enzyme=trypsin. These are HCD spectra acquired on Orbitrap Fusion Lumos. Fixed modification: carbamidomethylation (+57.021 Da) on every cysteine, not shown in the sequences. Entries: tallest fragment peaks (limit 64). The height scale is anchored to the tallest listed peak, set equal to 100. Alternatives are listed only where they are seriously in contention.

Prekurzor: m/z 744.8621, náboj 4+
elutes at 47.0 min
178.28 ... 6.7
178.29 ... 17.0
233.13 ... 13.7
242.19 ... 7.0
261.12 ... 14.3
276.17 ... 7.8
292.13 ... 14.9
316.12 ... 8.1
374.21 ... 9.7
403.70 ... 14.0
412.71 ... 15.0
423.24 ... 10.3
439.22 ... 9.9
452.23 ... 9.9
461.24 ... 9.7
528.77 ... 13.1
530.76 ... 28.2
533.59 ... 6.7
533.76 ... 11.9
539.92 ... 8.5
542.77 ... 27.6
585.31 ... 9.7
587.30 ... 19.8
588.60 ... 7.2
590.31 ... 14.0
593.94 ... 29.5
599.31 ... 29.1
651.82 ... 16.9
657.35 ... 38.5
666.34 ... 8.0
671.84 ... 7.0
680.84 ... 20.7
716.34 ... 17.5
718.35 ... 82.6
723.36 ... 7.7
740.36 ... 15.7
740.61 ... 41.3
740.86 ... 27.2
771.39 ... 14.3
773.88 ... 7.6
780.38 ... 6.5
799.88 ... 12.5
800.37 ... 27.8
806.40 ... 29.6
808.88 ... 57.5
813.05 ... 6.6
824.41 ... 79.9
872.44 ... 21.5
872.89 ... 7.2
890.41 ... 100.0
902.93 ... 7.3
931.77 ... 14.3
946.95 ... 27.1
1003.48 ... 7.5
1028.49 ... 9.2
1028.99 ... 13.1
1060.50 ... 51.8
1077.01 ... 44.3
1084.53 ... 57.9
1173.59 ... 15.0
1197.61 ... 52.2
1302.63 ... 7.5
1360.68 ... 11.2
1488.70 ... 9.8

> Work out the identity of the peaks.
276.17 y2 +TR | 423.24 y3 +F | 657.35 y5 +PH | 771.39 y6 +N | 872.44 y7 +T | 1003.48 y8 +M | 1060.50 y9 +G | 530.76 y9(2+) | 1173.59 y10 +I | 587.30 y10(2+) | 1302.63 y11 +E | 651.82 y11(2+) | 716.34 y12(2+) +E | 1488.70 y13 +G | 808.88 y14(2+) +Q | 890.41 y15(2+) +Y | 593.94 y15(3+) | 946.95 y16(2+) +I | 1028.49 y17(2+) +Y | 1077.01 y18(2+) +P | 718.35 y18(3+) | 666.34 b6 | 723.36 b7 +G | 824.41 b8 +T | 412.71 b8(2+) | 461.24 b9(2+) +P | 1084.53 b10 +Y | 542.77 b10(2+) | 1197.61 b11 +I | 599.31 b11(2+) | 1360.68 b12 +Y | 680.84 b12(2+) | 799.88 y14-H2O(2+) | 800.37 y14-NH3(2+) | 806.40 b8-H2O | 403.70 b8-H2O(2+) | 452.23 b9-H2O(2+) | 533.76 b10-H2O(2+) | 590.31 b11-H2O(2+) | 671.84 b12-H2O(2+) | 740.36 parent-H2O(4+) | 740.61 parent-NH3(4+) | 233.13 internal PY-CO | 261.12 internal PY | 292.13 internal YQ | 316.12 internal GEE | 374.21 internal PYI | 740.86 parent-NH3(4+) iso1 | 1028.99 y17(2+) iso1

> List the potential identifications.
VLHGMQGTPYIYQGEEIGMTNPHFTR - 0.99

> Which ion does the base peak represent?
m/z 890.41: y15(2+), the last 15 residues (YQGEEIGMTNPHFTR), charge 2+.

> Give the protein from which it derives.
Trehalose-6-phosphate hydrolase (treC, P28904), residues 350 to 375.

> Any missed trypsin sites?
No site was missed.

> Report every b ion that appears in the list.
b6, b7, b8, b9, b10, b11 and b12.